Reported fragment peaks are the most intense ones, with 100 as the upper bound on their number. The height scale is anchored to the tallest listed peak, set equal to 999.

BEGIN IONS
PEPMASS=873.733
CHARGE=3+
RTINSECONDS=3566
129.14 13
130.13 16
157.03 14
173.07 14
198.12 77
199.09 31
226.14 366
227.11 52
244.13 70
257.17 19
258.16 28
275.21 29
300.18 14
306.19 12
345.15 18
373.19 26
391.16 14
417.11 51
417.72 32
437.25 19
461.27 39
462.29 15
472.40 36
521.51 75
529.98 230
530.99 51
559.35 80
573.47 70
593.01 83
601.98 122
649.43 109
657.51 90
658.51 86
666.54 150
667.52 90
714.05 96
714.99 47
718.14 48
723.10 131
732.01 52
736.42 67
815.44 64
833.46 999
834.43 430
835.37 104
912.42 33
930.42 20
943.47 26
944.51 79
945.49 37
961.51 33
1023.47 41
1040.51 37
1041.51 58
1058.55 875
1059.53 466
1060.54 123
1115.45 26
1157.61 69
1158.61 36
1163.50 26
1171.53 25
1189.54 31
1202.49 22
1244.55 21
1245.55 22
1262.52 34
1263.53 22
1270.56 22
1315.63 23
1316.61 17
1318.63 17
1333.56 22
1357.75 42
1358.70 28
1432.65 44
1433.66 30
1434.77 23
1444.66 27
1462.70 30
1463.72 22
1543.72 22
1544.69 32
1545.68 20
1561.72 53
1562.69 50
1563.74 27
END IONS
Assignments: 275.21 [y(2) +QK] | 461.27 [y(4) +GE] | 649.43 [y(6) +ST] | 736.42 [y(7) +S] | 833.46 [y(8) +P] | 961.51 [y(9) +Q] | 1058.55 [y(10) +P] | 529.98 [y(10)(2+)] | 1157.61 [y(11) +V] | 1357.75 [y(13) +SL] | 244.13 [b(2) +EN] | 391.16 [b(3) +F] | 1163.50 [b(7)] | 1262.52 [b(8) +V] | 1462.70 [b(10) +SL] | 732.01 [b(10)(2+)] | 1561.72 [b(11) +V] | 129.14 [y(1)-H2O] | 257.17 [y(2)-H2O] | 258.16 [y(2)-NH3] | 815.44 [y(8)-H2O] | 943.47 [y(9)-H2O] | 944.51 [y(9)-NH3] | 1040.51 [y(10)-H2O] | 1041.51 [y(10)-NH3] | 226.14 [b(2)-H2O] | 373.19 [b(3)-H2O] | 1244.55 [b(8)-H2O] | 666.54 [b(9)-H2O(2+)] | 1444.66 [b(10)-H2O] | 723.10 [b(10)-H2O(2+)] | 1543.72 [b(11)-H2O] | 1544.69 [b(11)-NH3] | 601.98 [y(17)-H2O(3+) or y(17)-NH3(3+)] | 462.29 [y(4) isotope] | 834.43 [y(8) isotope] | 945.49 [y(9)-NH3 isotope] | 1059.53 [y(10) isotope] | 1158.61 [y(11) isotope] | 1263.53 [b(8) isotope] | 1358.70 [y(13) isotope] | 1463.72 [b(10) isotope] | 1545.68 [b(11)-NH3 isotope] | 1562.69 [b(11) isotope]
Candidates, best first: {"ENFC[Glutathione]NIHVSLVPQPSSTGEQK": 0.85}
Calculated monoisotopic mass: 2618.1741 Da
Intensity explained: 73%
Protein: CTP synthase 1 (CTPS1, P17812)
Location: 173-193
Measured neutral mass: 2618.177 Da

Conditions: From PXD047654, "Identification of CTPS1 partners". organism=Homo sapiens. Conditions of this sample: strain: HEK293T; material: cells; extract: GFP-Trap immunoprecipitate, on-bead tryptic digest. Proteolysis was carried out with trypsin. MS instrument: Orbitrap Fusion | fragmentation: HCD. Fragment masses are of low resolution, good to about 0.5 m/z.